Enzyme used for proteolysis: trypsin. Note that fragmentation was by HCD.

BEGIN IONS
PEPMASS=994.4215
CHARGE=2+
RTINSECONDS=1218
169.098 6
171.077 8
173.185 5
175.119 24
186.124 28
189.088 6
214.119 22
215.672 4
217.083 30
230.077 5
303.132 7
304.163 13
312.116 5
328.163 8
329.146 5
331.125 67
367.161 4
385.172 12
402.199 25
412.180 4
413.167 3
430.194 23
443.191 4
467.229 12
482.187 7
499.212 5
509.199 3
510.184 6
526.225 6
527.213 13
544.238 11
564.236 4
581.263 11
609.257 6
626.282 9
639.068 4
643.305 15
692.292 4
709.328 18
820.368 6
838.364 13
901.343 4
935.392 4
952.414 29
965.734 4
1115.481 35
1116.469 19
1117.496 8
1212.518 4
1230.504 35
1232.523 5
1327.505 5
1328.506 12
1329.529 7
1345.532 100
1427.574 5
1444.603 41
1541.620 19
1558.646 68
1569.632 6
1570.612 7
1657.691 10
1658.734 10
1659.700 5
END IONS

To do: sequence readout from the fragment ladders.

The precursor at m/z 994.4215 with charge 2+ has a neutral mass of 1986.828 Da.

y series (read from the C-terminus; start 19.018, water plus a proton):
y1 175.119: +156.101 = R
y2 304.163: +129.044 = E
y3 467.229: +163.066 = Y
y4 581.263: +114.034 = N
y5 709.328: +128.065 = Q
y6 838.364: +129.036 = E
y7 952.414: +114.050 = N
y8 1115.481: +163.067 = Y
y9 1230.504: +115.023 = D
y10 1345.532: +115.028 = D
y11 1444.603: +99.071 = V
y12 1558.646: +114.043 = N
MH+ exceeds the last y ion by 429.19, corresponding to a gap of unknown composition

b ions: N-terminus first, starting mass one proton (1.007):
b2 217.083: +216.076 = a gap that could be D + T, or E + S
b3 331.125: +114.042 = N
b4 430.194: +99.069 = V
b5 544.238: +114.044 = N
b6 643.305: +99.067 = V

Result: (216.076 Da)NVNVDDYNEQNYER, incomplete where a mass is shown.

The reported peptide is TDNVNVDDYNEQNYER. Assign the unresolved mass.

The gap of 216.076 is TD, calculated 216.075.
Its calculated mass is 1986.819 Da, and the precursor gives 1986.828.

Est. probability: 0.99
Labelled peaks:
175.119: y1
186.124: int. NV-CO
189.088: a2
214.119: int. NV
217.083: b2
230.077: int. DN
303.132: a3
304.163: y2
328.163: int. NVN
329.146: int. DNV
331.125: b3
402.199: a4
412.180: b4-H2O
413.167: b4-NH3
430.194: b4
443.191: int. DNVN
467.229: y3
526.225: b5-H2O
527.213: b5-NH3
544.238: b5
581.263: y4
626.282: b6-NH3
643.305: b6
709.328: y5
820.368: y6-H2O
838.364: y6
935.392: y7-NH3
952.414: y7
1115.481: y8
1230.504: y9
1328.506: y10-NH3
1345.532: y10
1427.574: y11-NH3
1444.603: y11
1541.620: y12-NH3
1558.646: y12